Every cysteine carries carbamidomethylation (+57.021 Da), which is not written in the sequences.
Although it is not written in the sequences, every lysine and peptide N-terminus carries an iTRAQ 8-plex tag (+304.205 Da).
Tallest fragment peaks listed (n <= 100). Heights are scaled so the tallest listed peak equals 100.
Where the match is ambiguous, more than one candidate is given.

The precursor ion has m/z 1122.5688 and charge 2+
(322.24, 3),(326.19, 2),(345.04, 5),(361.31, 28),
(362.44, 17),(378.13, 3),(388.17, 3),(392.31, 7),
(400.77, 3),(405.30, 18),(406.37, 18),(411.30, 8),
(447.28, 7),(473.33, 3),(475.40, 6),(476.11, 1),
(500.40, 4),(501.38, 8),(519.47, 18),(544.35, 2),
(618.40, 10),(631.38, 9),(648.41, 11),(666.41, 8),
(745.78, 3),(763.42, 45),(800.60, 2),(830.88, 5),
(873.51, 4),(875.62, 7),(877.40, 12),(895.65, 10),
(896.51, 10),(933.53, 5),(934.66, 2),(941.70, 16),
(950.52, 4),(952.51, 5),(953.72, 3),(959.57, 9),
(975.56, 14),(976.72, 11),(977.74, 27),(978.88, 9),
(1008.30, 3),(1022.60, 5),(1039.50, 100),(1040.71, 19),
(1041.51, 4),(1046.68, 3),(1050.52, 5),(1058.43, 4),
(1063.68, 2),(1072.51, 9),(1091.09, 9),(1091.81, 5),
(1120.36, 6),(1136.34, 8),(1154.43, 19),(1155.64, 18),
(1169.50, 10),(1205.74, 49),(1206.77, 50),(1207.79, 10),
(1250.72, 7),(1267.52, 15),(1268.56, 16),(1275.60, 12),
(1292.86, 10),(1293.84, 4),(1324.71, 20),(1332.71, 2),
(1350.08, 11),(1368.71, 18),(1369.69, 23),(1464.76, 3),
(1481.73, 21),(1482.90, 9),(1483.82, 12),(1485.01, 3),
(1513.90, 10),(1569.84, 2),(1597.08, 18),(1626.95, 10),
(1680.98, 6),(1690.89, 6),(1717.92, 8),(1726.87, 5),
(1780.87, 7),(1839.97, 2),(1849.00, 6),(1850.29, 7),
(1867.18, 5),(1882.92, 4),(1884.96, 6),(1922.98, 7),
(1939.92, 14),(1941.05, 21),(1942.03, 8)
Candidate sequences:
1. TLEDLTLDSGYGGAADSVR [0.99]
Elemental formula: C88[13C]7H154N25[15N]O36 | Mass error: +0.3 ppm | Share of listed intensity explained: 44% | Protein: Ankyrin repeat- and BTB/POZ domain-containing protein 3 (Abtb3, D4AC89) | Position in protein: 12-30
Annotated peaks:
- 361.31: y3
- 501.38: b2-H2O
- 519.47: b2
- 618.40: y6
- 648.41: b3
- 763.42: b4
- 877.40: y9-H2O
- 895.65: y9
- 952.51: y10
- 959.57: b6-H2O
- 977.74: b6
- 978.88: b6 M+1
- 1022.60: y11-NH3
- 1039.50: y11
- 1072.51: b7-H2O
- 1154.43: y12
- 1205.74: b8
- 1250.72: y13-NH3
- 1267.52: y13
- 1292.86: b9
- 1293.84: b9 M+1
- 1368.71: y14
- 1464.76: y15-NH3
- 1481.73: y15
- 1482.90: y15 M+1
- 1569.84: b12
- 1626.95: b13

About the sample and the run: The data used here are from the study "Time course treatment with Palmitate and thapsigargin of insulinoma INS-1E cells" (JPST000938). Sample source (organism): Rattus rattus. Conditions of this sample: material: INS-1E insulinoma cells; strain: INS-1E. The protease used was trypsin. Precursors were fragmented using CID; instrument: LTQ Orbitrap Velos. The fragment scans are low resolution (about ±0.5 m/z).